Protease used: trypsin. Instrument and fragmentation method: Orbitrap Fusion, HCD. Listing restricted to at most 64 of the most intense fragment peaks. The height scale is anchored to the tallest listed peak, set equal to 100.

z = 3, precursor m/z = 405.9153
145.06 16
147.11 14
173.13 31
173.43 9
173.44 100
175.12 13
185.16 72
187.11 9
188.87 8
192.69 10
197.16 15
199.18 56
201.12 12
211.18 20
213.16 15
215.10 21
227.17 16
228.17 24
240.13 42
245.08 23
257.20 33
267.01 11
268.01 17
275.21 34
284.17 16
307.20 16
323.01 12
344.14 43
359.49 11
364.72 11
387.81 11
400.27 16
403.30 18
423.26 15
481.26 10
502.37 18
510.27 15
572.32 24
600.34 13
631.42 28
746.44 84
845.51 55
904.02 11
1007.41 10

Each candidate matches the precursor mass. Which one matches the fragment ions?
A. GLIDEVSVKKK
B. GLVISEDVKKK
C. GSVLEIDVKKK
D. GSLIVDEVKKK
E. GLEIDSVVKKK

D
b and y ions that find a matching peak: 4 for A, 5 for B, 5 for C, 9 for D and 4 for E.

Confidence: near certain, 99%
Peak assignments:
ion	m/z
b2+	145.06
y1+	147.11
b3-H2O+	240.13
y2-H2O+	257.20
y2+	275.21
y5-H2O++	307.20
int(VDE)	344.14
y6-H2O++	364.72
y3+	403.30
y7++	423.26
y4+	502.37
y5+	631.42
y6+	746.44
y7+	845.51